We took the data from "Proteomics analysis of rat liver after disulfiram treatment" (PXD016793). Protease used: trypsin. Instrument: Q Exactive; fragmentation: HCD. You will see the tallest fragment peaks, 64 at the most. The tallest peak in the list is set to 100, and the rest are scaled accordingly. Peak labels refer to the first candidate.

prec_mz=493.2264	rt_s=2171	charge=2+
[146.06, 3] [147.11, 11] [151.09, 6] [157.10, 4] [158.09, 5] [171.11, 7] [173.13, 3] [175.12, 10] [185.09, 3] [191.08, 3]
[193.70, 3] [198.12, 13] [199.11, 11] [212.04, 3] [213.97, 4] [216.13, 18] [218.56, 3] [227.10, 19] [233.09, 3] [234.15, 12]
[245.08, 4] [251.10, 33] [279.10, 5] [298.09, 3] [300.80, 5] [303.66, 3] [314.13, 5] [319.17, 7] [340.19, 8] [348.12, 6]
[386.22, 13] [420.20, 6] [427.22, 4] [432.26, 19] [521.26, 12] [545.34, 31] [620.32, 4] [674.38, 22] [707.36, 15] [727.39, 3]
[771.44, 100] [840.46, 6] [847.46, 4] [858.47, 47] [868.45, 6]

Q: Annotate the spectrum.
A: y1 at 147.11, y2-H2O at 216.13, y2 at 234.15, a2 at 251.10, b2 at 279.10, b3-H2O at 348.12, y5 at 521.26, y6 at 620.32, y7 at 707.36

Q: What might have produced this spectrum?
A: DYSVTAN[+0.9840]SK, probability 98%